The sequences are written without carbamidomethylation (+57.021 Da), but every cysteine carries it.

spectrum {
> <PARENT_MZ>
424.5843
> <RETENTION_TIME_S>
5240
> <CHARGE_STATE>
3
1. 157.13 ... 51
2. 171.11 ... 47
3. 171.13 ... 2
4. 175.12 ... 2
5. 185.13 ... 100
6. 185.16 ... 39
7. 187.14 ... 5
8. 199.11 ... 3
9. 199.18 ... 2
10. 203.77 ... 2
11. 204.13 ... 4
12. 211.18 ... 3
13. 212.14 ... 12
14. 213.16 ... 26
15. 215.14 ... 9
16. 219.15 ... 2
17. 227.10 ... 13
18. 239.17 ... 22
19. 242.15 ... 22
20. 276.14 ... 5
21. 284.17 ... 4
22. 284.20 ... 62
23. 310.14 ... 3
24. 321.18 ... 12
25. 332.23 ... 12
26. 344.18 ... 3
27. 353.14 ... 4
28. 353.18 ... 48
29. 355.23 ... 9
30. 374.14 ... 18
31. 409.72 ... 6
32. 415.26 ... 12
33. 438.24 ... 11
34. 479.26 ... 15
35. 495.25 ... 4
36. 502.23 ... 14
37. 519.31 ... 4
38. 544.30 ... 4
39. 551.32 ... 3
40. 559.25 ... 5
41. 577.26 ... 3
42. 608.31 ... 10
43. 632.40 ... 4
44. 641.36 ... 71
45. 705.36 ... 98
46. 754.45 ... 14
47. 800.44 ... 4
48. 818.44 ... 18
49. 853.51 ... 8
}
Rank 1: AVALVIPEM(ox)KGK, 0.99
Molecular formula: C57H102N14O16S
Calculated monoisotopic mass: 1270.7319 Da
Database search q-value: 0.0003
Precursor neutral mass: 1270.731 Da
Peaks accounted for: y6 (705.36); y6-CH4SO (641.36); int VAL (284.20); y6(2+) (353.18); b2 (171.11); b3 (242.15); y7 (818.44); int PEM(ox) (374.14); y4 (479.26); int PEM(ox)K (502.23); y7-CH4SO (754.45); y3 (332.23); y6-CH4SO(2+) (321.18); y4-CH4SO (415.26); y5 (608.31); b4 (355.23); y8-CH4SO (853.51); y7(2+) (409.72); y5-CH4SO (544.30); y2 (204.13); y7-H2O (800.44); y10(2+) (551.32); y6-H2O(2+) (344.18)

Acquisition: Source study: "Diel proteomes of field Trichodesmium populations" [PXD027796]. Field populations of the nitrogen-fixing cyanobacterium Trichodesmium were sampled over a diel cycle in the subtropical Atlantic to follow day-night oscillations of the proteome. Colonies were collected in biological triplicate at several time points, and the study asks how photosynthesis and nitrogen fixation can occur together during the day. Hand-picked colonies rinsed in filtered seawater, collected on 0.2 µm filters and flash frozen; SDS protein extraction, tube-gel trypsin digestion; 4 h C18 nanoLC gradient on a Q Exactive HF, MS1 m/z 380-1280, data-dependent acquisition. Recorded for this sample: organism: Trichodesmium; material: colonies of mixed morphology; setting: open ocean surface, subtropical Atlantic; extract: SDS protein extract, tryptic digest. enzyme=trypsin. These spectra were measured on Q Exactive HF.